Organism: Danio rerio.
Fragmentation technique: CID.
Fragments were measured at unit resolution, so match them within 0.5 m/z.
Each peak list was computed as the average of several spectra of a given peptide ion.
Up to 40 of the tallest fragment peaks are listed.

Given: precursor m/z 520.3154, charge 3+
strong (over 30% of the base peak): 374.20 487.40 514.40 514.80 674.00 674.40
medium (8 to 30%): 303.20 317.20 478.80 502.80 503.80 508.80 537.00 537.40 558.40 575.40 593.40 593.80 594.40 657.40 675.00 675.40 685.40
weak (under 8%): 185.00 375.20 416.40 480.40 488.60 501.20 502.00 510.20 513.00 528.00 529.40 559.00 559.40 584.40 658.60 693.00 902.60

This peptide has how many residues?
14 residues in total.

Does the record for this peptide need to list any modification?
No.

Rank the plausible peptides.
IVSTKPLYVALAQR
Assignment confidence: 0.99

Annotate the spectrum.
303.20 is y2, 374.20 is y3, 375.20 is y3 isotope, 487.40 is y4, 514.40 is precursor-H2O+++, 528.00 is b10-H2O++, 529.40 is b5, 537.00 is b10++, 558.40 is y5, 584.40 is b11-H2O++, 593.40 is b11++, 657.40 is y6, 658.60 is y6 isotope, 674.00 is y12++, 693.00 is b13++, 902.60 is b8